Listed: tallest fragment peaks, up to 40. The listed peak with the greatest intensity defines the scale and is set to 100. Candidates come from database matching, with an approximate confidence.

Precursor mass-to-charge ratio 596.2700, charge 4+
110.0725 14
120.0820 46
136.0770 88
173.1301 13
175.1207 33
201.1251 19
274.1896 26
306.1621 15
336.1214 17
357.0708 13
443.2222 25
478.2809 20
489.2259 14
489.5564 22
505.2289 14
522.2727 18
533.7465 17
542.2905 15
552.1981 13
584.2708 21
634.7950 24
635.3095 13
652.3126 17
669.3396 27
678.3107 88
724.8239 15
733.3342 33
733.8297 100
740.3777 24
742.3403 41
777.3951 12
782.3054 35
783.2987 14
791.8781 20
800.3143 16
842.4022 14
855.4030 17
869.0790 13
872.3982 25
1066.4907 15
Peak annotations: 110.0725 immonium H | 120.0820 immonium F | 136.0770 immonium Y | 336.1214 b3 | 533.7465 y9++ | 552.1981 b5 | 584.2708 y10++ | 634.7950 y11++ | 678.3107 y12++ | 733.3342 y13-H2O++ | 733.8297 y13-NH3++ | 742.3403 y13++ | 782.3054 b7-H2O | 791.8781 y14++ | 800.3143 b7 | 842.4022 y15++ | 855.4030 y7-NH3 | 872.3982 y7 | 1066.4907 y9
Candidate: YGDSEFTVQSTTGHC[+57.0215]VHMRGL
Probability: 0.90
Next best: none
Modified residues: carbamidomethylation on C15 | Calculated mass: 2381.0529 Da | Mass error: -0.8 ppm | Intensity explained: 63% | Protein: Heterogeneous nuclear ribonucleoprotein F (HNRNPF, P52597) | Organism: Homo sapiens | Precursor neutral mass: 2381.051 Da

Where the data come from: Material from Homo sapiens was analysed. Fragmentation mode: HCD.